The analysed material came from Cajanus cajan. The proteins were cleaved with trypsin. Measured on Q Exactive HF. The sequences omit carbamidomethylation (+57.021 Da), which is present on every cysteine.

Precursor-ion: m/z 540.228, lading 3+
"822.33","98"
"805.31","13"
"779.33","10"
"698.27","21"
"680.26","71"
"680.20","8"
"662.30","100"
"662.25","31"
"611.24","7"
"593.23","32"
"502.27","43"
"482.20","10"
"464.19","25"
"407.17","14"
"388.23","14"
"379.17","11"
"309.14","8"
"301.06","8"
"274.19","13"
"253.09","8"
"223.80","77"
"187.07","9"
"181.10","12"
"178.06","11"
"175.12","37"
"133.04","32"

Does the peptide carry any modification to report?
No, none to report.

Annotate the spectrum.
175.12 y1 +R
274.19 y2 +V
388.23 y3 +N
502.27 y4 +N
662.30 y5 +C
822.33 y6 +C
482.20 b5
611.24 b6 +E
698.27 b7 +S
805.31 y6-NH3
407.17 b4-H2O
464.19 b5-H2O
593.23 b6-H2O
680.26 b7-H2O
779.33 b8-H2O
187.07 GE internal
133.04 imm C(cam)

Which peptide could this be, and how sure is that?
ESAHGESVCCNNVR [almost certain]

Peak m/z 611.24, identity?
It is b6 at m/z 611.24: the first 6 residues (ESAHGE), charge 1+.

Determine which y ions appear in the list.
y1, y2, y3, y4, y5 and y6.

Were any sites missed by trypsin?
None present.